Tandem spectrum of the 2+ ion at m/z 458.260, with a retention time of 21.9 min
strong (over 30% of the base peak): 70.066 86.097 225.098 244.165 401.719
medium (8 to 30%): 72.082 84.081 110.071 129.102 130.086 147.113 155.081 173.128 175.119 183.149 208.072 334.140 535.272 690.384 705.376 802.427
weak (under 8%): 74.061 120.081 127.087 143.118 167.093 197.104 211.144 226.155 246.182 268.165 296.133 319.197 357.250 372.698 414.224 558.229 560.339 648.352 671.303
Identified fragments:
70.066  P immonium
74.061  T immonium
84.081  K-NH3 immonium
86.097  L/I immonium
127.087  PG-CO internal
129.102  y_1-H2O
130.086  y_1-NH3
147.113  y_1
155.081  PG internal
183.149  a_2
211.144  b_2
268.165  b_3
319.197  y_3
401.719  y_8²⁺
535.272  y_5
648.352  y_6
705.376  y_7
802.427  y_8
Best candidate: LPGISETAK
Est. probability: 99%
Molecular formula: C40H70N10O14 | Calculated mass: 914.5073 Da | Share of listed intensity explained: 67% | Backbone bonds with an ion: 6 of 8 | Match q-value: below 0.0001 | From protein: Succinate dehydrogenase flavoprotein subunit (CCNA_03642, A0A0H3CCQ9) | Position in protein: 328-336 | Measured neutral mass: 914.505 Da
Likely co-fragmented peptide: SHAFDLPK (2+, m/z 457.74): b_2 225.098, y_2 244.165, b_3 296.133, y_3 357.250, b_5 558.229, y_6 690.384

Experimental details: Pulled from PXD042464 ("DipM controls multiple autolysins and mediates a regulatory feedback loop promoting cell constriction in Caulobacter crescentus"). organism=Caulobacter vibrioides. The study maps protein interaction partners of the cell-division regulator DipM and its autolysin targets in Caulobacter crescentus by crosslinking co-immunoprecipitation and mass spectrometry. These runs belong to the SdpA-FLAG bait experiment, in which the FLAG-tagged lytic transglycosylase SdpA is compared with an untagged SdpA control strain. Sample conditions: strain: NA1000 derivative; material: cells; extract: anti-FLAG co-immunoprecipitation after formaldehyde crosslinking. Peptides were generated by digestion with trypsin. Measured on Q Exactive Plus (HCD).